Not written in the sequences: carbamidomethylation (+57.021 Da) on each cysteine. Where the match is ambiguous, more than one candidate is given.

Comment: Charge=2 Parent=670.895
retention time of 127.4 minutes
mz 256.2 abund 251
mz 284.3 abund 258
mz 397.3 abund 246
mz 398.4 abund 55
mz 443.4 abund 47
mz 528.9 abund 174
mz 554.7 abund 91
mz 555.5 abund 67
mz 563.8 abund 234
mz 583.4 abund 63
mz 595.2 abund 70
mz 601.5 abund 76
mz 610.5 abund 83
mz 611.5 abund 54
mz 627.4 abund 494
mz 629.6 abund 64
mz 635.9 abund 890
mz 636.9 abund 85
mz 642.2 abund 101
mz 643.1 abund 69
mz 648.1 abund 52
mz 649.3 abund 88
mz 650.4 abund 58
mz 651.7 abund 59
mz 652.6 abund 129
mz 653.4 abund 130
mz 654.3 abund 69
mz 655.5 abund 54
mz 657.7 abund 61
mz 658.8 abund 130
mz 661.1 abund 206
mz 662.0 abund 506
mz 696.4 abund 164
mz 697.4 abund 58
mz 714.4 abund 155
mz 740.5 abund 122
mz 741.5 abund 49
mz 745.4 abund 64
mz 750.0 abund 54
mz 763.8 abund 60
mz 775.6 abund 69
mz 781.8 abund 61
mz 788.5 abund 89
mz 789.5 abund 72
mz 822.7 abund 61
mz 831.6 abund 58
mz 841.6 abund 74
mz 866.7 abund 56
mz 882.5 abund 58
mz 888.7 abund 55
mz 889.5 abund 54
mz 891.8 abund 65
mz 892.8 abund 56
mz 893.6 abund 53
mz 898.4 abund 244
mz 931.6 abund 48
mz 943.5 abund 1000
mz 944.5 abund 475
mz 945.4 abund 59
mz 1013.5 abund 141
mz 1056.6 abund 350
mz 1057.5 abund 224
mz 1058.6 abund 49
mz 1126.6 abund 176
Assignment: TILDGTLPIEIR (0.99)
Modifications: none
Calculated monoisotopic mass: 1339.7711 Da
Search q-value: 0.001
Residues the ladder does not order: T1-I2, P8-R12
Assigned peaks:
mz 256.2 abund 251 none
mz 284.3 abund 258 none
mz 397.3 abund 246 none
mz 398.4 abund 55 none
mz 443.4 abund 47 b4
mz 528.9 abund 174 none
mz 554.7 abund 91 none
mz 555.5 abund 67 none
mz 563.8 abund 234 y10(2+)
mz 583.4 abund 63 b6-H2O
mz 595.2 abund 70 none
mz 601.5 abund 76 none
mz 610.5 abund 83 none
mz 611.5 abund 54 none
mz 627.4 abund 494 y5
mz 629.6 abund 64 none
mz 635.9 abund 890 none
mz 636.9 abund 85 none
mz 642.2 abund 101 none
mz 643.1 abund 69 none
mz 648.1 abund 52 none
mz 649.3 abund 88 none
mz 650.4 abund 58 none
mz 651.7 abund 59 none
mz 652.6 abund 129 none
mz 653.4 abund 130 none
mz 654.3 abund 69 none
mz 655.5 abund 54 none
mz 657.7 abund 61 none
mz 658.8 abund 130 none
mz 661.1 abund 206 none
mz 662.0 abund 506 p-H2O(2+)
mz 696.4 abund 164 b7-H2O
mz 697.4 abund 58 b7-H2O isotope
mz 714.4 abund 155 b7
mz 740.5 abund 122 y6
mz 741.5 abund 49 y6 isotope
mz 745.4 abund 64 none
mz 750.0 abund 54 none
mz 763.8 abund 60 none
mz 775.6 abund 69 none
mz 781.8 abund 61 none
mz 788.5 abund 89 none
mz 789.5 abund 72 none
mz 822.7 abund 61 none
mz 831.6 abund 58 none
mz 841.6 abund 74 y7
mz 866.7 abund 56 none
mz 882.5 abund 58 none
mz 888.7 abund 55 none
mz 889.5 abund 54 none
mz 891.8 abund 65 none
mz 892.8 abund 56 none
mz 893.6 abund 53 none
mz 898.4 abund 244 y8
mz 931.6 abund 48 none
mz 943.5 abund 1000 none
mz 944.5 abund 475 none
mz 945.4 abund 59 none
mz 1013.5 abund 141 y9
mz 1056.6 abund 350 none
mz 1057.5 abund 224 none
mz 1058.6 abund 49 none
mz 1126.6 abund 176 y10

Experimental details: The biological material was derived from Magallana gigas. Sample details: material: gill mitochondria; extract: phosphoprotein-enriched mitochondrial proteins. Protease for the digest: trypsin. Note that fragmentation was by CID. Fragment m/z values are accurate only to about 0.5.